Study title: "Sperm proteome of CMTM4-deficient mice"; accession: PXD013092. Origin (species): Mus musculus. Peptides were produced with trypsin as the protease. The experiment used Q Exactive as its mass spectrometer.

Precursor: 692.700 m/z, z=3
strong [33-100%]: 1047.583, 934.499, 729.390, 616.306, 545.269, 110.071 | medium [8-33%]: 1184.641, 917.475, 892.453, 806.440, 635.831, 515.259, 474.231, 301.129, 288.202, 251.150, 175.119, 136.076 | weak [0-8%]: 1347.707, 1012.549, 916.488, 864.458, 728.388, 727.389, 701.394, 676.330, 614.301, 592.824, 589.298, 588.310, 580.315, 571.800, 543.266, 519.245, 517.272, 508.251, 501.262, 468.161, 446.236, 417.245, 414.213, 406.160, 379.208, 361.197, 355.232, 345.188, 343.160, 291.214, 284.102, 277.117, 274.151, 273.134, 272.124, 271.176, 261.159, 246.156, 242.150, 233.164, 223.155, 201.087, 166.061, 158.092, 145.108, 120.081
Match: [iTRAQ4plex]-EAEAAIYHLQLFEELR
Probability: 99%
Formula: C92[13C]3H146N23[15N]O28
Monoisotopic mass: 2075.0809 Da
Explained intensity: 94%
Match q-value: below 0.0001
Source protein: Pyruvate kinase PKM (Pkm, P52480)
Species: Mus musculus
Peak labels:
  110.071 immonium H
  120.081 immonium F
  136.076 immonium Y
  145.108 whole tag
  158.092 y1-NH3+
  175.119 y1+
  201.087 AE internal
  223.155 HL-CO internal
  233.164 LF-CO internal
  242.150 LQ internal
  246.156 a1+
  251.150 HL internal
  261.159 LF internal
  271.176 y2-NH3+
  272.124 AEA internal
  273.134 YH-CO internal
  274.151 b1+
  277.117 FE internal
  288.202 y2+
  301.129 YH internal
  343.160 AEAA internal
  345.188 b2+
  355.232 LQL internal
  379.208 HLQ internal
  406.160 FEE internal
  414.213 IYH internal
  417.245 y3+
  446.236 a3+
  474.231 b3+
  515.259 b8++
  517.272 a4+
  519.245 LFEE internal
  545.269 b4+
  571.800 b9++
  588.310 a5+
  592.824 y9++
  616.306 b5+
  635.831 b10++
  676.330 y5-NH3+
  701.394 a6+
  729.390 b6+
  806.440 y6+
  864.458 a7+
  892.453 b7+
  916.488 y7-H2O+
  917.475 y7-NH3+
  934.499 y7+
  1047.583 y8+
  1184.641 y9+
  1347.707 y10+